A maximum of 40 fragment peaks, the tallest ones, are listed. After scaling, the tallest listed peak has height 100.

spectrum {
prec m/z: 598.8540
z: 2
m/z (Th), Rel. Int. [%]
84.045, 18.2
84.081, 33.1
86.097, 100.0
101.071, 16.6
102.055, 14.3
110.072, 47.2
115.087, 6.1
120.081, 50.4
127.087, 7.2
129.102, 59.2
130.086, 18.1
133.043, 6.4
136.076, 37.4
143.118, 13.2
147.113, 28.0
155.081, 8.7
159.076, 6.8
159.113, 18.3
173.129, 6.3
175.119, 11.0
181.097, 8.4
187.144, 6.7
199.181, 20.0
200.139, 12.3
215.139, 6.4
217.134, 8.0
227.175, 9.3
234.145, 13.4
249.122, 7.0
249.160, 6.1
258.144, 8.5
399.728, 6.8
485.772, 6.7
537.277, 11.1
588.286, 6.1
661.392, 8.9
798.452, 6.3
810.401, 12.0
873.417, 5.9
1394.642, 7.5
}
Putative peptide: LLTAHTAAALSK
Estimated probability: 90%
Mods: none
Monoisotopic mass: 1195.6925 Da
Precursor error: +0.8 ppm
Protein's organism: Mus musculus
Precursor neutral mass: 1195.693 Da
Peak assignments: 84.081 [imm K-NH3], 86.097 [imm L/I], 110.072 [imm H], 129.102 [y(1)-H2O], 130.086 [y(1)-NH3], 147.113 [y(1)], 199.181 [a(2)], 227.175 [b(2)], 234.145 [y(2)], 399.728 [y(8) 2+], 485.772 [y(10) 2+], 661.392 [y(7)], 798.452 [y(8)]

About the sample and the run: The sample originates from Mus musculus. Recorded for this sample: strain: NOD; material: pancreatic islets. Peptides were generated by digestion with trypsin. MS/MS acquired on timsTOF. These are deconvoluted peaks, so an ion of higher charge, the precursor included, can appear at its 1+ m/z.